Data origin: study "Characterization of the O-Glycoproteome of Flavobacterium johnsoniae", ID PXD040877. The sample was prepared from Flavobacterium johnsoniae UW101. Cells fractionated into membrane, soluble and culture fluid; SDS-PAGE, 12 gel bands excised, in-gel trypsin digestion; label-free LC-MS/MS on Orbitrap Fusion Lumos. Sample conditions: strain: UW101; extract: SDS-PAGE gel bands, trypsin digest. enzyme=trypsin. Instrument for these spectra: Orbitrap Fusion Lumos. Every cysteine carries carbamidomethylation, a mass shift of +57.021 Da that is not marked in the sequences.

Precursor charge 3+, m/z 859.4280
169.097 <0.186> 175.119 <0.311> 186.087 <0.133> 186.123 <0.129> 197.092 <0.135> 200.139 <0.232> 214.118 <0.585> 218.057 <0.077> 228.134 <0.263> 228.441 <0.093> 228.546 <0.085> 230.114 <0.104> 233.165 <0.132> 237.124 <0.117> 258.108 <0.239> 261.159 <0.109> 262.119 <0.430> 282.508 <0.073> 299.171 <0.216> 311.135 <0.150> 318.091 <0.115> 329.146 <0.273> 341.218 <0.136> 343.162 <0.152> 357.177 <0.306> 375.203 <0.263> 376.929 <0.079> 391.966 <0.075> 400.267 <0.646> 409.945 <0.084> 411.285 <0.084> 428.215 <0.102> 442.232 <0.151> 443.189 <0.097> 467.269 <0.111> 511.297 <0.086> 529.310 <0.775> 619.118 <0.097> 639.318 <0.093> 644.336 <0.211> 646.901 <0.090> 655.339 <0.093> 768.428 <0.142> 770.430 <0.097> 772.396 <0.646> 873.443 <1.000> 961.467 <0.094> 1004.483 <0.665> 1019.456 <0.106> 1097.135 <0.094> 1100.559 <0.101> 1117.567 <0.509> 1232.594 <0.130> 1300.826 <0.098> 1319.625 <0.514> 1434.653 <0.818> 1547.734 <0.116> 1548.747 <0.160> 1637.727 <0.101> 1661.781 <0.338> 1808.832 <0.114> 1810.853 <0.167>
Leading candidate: VNE[Methyl]ANLIFNIDSDLMTGADEPKR, probable, 85%
PTMs: methylation on E3; Elemental formula: C110H178N30O39S; Monoisotopic mass: 2575.2588 Da; Precursor error: +1.3 ppm; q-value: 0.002; Taxon: Flavobacterium johnsoniae; Precursor neutral mass: 2575.262 Da; Residues whose order the peaks leave open: V1-N2, N5-L6, G17-A18, P21-K22
Peak annotations:
175.119: y1
400.267: y3
529.310: y4
644.336: y5
772.396: y7
873.443: y8
1004.483: y9
1117.567: y10
1232.594: y11
1319.625: y12
1434.653: y13
1547.734: y14
1661.781: y15
961.467: y17^2+
214.118: b2
357.177: b3
428.215: b4
655.339: b6
768.428: b7
511.297: y4-H2O
197.092: b2-NH3
186.123: a2
186.087: AN internal
200.139: NL-CO internal
228.134: NL internal
230.114: TGA internal
233.165: IF-CO internal
258.108: NE[Methyl] internal
261.159: IF internal
262.119: FN internal
299.171: ANL internal
311.135: NE[Methyl]A-H2O internal
318.091: DSD internal
329.146: NE[Methyl]A internal
341.218: NLI internal
343.162: NID internal
375.203: IFN internal
442.232: E[Methyl]ANL internal
443.189: NE[Methyl]AN internal
1548.747: y14 M+1